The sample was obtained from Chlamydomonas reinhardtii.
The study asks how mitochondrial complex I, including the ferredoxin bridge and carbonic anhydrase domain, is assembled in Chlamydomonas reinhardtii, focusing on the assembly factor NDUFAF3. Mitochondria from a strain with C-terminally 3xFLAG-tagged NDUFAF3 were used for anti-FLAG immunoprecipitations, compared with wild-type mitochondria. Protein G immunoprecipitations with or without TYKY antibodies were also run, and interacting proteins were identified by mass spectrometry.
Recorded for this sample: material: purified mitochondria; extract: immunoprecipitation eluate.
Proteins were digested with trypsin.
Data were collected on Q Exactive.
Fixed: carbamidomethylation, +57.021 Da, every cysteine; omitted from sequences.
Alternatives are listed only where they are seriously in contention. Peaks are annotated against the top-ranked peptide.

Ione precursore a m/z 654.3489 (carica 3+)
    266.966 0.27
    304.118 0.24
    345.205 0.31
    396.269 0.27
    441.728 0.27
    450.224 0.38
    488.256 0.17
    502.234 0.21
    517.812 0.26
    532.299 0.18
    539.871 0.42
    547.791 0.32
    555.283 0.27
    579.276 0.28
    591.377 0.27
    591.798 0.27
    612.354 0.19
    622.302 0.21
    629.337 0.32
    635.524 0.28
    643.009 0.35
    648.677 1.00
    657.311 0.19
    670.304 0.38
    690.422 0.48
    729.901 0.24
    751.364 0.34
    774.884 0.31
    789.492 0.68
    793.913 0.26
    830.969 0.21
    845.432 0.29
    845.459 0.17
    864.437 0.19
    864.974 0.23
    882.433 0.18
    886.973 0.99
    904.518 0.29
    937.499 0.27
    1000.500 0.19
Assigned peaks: 690.422: y_6 | 789.492: y_7 | 904.518: y_8 | 729.901: y_14++ | 886.973: y_17++ | 937.499: y_18++ | 304.118: b_3 | 657.311: b_7 | 450.224: b_9++ | 1000.500: b_10 | 751.364: b_15++ | 864.437: b_17++ | 882.433: b_9-NH3 | 648.677: precursor-NH3+++
Suggested sequence: STDAKPGLETGDVVMLLSK, probability 99%
Calculated mass: 1960.0187 Da
Error: +3.1 ppm
Bond coverage: 12 of 18
Taxon: Chlamydomonas reinhardtii
Measured neutral mass: 1960.025 Da
Order not fixed by the main ion series: A4-K5, P6-G7, L8-E9, V14-M15, S18-K19